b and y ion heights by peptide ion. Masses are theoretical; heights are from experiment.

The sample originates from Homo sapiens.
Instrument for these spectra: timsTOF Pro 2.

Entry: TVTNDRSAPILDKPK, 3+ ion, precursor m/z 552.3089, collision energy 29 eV
(244.166) 0.14 [y2]
(405.758) 0.24 [y7 2+]
(487.287) 0.19 [y4]
(531.241) 0.12 [b5]
(562.843) 0.16 [y10 2+]
(600.372) 0.15 [y5]
(620.356) 0.19 [y11 2+]
(677.378) 0.16 [y12 2+]
(706.381) 0.10 [b13 2+]
(713.456) 0.11 [y6]
(727.902) 1.00 [y13 2+]
(754.907) 0.14 [b14 2+]
(777.436) 0.21 [y14 2+]
(810.508) 0.36 [y7]
(845.411) 0.11 [b8]
(1055.548) 0.09 [b10]

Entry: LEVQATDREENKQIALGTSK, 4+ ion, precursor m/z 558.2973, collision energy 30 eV
(243.134) 1.00 [b2]
(335.193) 0.34 [y3]
(342.202) 0.29 [b3]
(345.213) 0.36 [y7 2+]
(392.214) 0.53 [y4]
(457.241) 0.41 [b8 2+]
(470.261) 0.22 [b4]
(473.290) 0.53 [y9 2+]
(505.298) 0.47 [y5]
(530.311) 0.35 [y10 2+]
(576.335) 0.31 [y6]
(689.419) 0.19 [y7]
(707.352) 0.40 [b12 2+]
(737.405) 0.26 [y13 2+]
(757.373) 0.44 [b7]
(771.381) 0.48 [b13 2+]
(794.918) 0.34 [y14 2+]
(817.478) 0.44 [y8]
(827.923) 0.36 [b14 2+]
(845.442) 0.35 [y15 2+]
(863.442) 0.35 [b15 2+]
(880.961) 0.79 [y16 2+]
(944.990) 0.36 [y17 2+]
(945.573) 0.12 [y9]
(994.524) 0.14 [y18 2+]
(1059.616) 0.18 [y10]
(1171.559) 0.11 [b10]

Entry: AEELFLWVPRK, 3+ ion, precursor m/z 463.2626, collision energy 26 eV
(303.214) 0.89 [y2]
(400.267) 0.79 [y3]
(443.214) 0.28 [b4]
(473.287) 1.00 [y7 2+]
(499.335) 0.79 [y4]
(529.829) 0.60 [y8 2+]
(594.350) 0.57 [y9 2+]
(685.414) 0.94 [y5]
(703.366) 0.19 [b6]
(798.498) 0.47 [y6]
(889.445) 0.49 [b7]
(945.567) 0.26 [y7]

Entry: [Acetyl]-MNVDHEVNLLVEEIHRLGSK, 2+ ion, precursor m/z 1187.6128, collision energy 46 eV
(291.166) 0.84 [y3]
(404.250) 0.34 [y4]
(697.410) 0.72 [y6]
(768.298) 0.63 [b6]
(981.409) 0.48 [b8]
(1068.580) 1.00 [y9]
(1207.578) 0.27 [b10]
(1306.646) 0.56 [b11]

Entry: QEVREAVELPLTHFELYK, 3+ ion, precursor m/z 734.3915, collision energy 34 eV
(257.143) 0.31 [b4 2+]
(258.108) 0.26 [b2]
(310.176) 0.38 [y2]
(357.182) 0.18 [b6 2+]
(406.717) 0.43 [b7 2+]
(418.719) 0.26 [y6 2+]
(469.243) 0.35 [y7 2+]
(471.238) 0.67 [b8 2+]
(527.780) 0.51 [b9 2+]
(574.311) 0.67 [y9 2+]
(576.306) 0.46 [b10 2+]
(630.853) 0.29 [y10 2+]
(642.321) 0.24 [b5]
(683.372) 0.26 [b12 2+]
(695.374) 0.39 [y11 2+]
(699.371) 0.27 [y5]
(713.358) 0.18 [b6]
(751.902) 0.45 [b13 2+]
(780.427) 0.30 [y13 2+]
(812.426) 0.24 [b7]
(825.436) 0.19 [b14 2+]
(836.430) 0.44 [y6]
(889.957) 1.00 [b15 2+]
(937.478) 0.69 [y7]
(941.469) 0.65 [b8]
(946.499) 0.24 [b16 2+]
(972.533) 0.18 [y16 2+]
(1028.031) 0.19 [b17 2+]
(1037.054) 0.52 [y17 2+]
(1050.562) 0.15 [y8]
(1054.553) 0.79 [b9]
(1147.615) 0.14 [y9]
(1260.699) 0.23 [y10]
(1264.690) 0.03 [b11]
(1389.741) 0.17 [y11]

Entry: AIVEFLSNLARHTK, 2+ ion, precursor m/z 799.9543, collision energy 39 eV
(248.160) 0.55 [y2]
(284.197) 0.50 [b3]
(413.239) 1.00 [b4]
(541.320) 0.50 [y4]
(560.308) 0.40 [b5]
(612.358) 0.25 [y5]
(673.392) 0.27 [b6]
(725.442) 0.40 [y6]
(839.485) 0.42 [y7]
(926.517) 0.34 [y8]
(987.551) 0.33 [b9]
(1039.601) 0.28 [y9]
(1186.669) 0.13 [y10]
(1214.689) 0.63 [b11]
(1351.748) 0.13 [b12]
(1414.780) 0.40 [y12]

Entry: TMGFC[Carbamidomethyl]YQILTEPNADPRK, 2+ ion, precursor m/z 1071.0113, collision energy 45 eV
(400.267) 1.00 [y3]
(760.279) 0.64 [b6]
(797.426) 0.48 [y7]
(926.469) 0.08 [y8]
(1027.517) 0.62 [y9]
(1114.506) 0.64 [b9]
(1140.601) 0.42 [y10]
(1215.554) 0.68 [b10]
(1381.743) 0.49 [y12]